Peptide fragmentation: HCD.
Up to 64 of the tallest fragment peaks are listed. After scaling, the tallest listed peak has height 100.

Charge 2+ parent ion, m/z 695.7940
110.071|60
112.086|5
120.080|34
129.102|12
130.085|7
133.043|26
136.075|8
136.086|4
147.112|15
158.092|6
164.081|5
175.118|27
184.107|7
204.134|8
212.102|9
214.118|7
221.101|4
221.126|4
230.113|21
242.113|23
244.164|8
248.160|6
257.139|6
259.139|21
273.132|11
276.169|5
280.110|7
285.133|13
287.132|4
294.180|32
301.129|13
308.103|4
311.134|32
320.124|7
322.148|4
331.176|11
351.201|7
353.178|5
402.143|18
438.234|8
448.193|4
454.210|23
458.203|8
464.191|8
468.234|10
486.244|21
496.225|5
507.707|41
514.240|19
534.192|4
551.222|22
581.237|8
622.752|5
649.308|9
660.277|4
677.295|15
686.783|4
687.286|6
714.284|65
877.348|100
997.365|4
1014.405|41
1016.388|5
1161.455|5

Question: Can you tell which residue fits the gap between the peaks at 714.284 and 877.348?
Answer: The gap equals 163.064 and corresponds to tyrosine (Y), which has a residue mass of 163.063.

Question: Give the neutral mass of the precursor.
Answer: 1389.573 Da; that is (m/z − 1.00728) times 2.

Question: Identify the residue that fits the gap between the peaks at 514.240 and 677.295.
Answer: Spacing 163.055 -> tyrosine (Y), residue mass 163.063.

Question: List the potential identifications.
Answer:
1) AGTFHYYSC[+57.0215]ER (99%)

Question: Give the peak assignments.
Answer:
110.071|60 [Imm-H]
112.086|5 [Imm-R-NH3]
120.080|34 [Imm-F]
129.102|12 [unassigned]
130.085|7 [unassigned]
133.043|26 [Imm-C(cam)]
136.075|8 [Imm-Y]
136.086|4 [unassigned]
147.112|15 [unassigned]
158.092|6 [y1-NH3+]
164.081|5 [unassigned]
175.118|27 [y1+]
184.107|7 [unassigned]
204.134|8 [unassigned]
212.102|9 [b3-H2O+]
214.118|7 [unassigned]
221.101|4 [unassigned]
221.126|4 [unassigned]
230.113|21 [b3+]
242.113|23 [unassigned]
244.164|8 [unassigned]
248.160|6 [unassigned]
257.139|6 [int FH-CO]
259.139|21 [unassigned]
273.132|11 [int HY-CO]
276.169|5 [unassigned]
280.110|7 [unassigned]
285.133|13 [int FH]
287.132|4 [y2-NH3+]
294.180|32 [unassigned]
301.129|13 [int HY]
308.103|4 [unassigned]
311.134|32 [unassigned]
320.124|7 [unassigned]
322.148|4 [unassigned]
331.176|11 [unassigned]
351.201|7 [unassigned]
353.178|5 [unassigned]
402.143|18 [unassigned]
438.234|8 [unassigned]
448.193|4 [int FHY]
454.210|23 [unassigned]
458.203|8 [unassigned]
464.191|8 [y3+]
468.234|10 [unassigned]
486.244|21 [a5+]
496.225|5 [b5-H2O+]
507.707|41 [y7++]
514.240|19 [b5+]
534.192|4 [y4-NH3+]
551.222|22 [y4+]
581.237|8 [y8++]
622.752|5 [unassigned]
649.308|9 [a6+]
660.277|4 [y10++]
677.295|15 [b6+]
686.783|4 [p-H2O++]
687.286|6 [p-NH3++]
714.284|65 [y5+]
877.348|100 [y6+]
997.365|4 [unassigned]
1014.405|41 [y7+]
1016.388|5 [unassigned]
1161.455|5 [unassigned]

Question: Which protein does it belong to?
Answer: Sterol-4-alpha-carboxylate 3-dehydrogenase, decarboxylating (NSDHL, Q15738), residues 332 to 342.

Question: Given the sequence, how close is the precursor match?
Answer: By calculation the m/z is 695.7959, which means an error of -2.7 ppm.

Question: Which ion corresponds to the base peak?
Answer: The peak at m/z 877.348 comes from y6+, that is, the last 6 residues (YYSCER), charge 1+.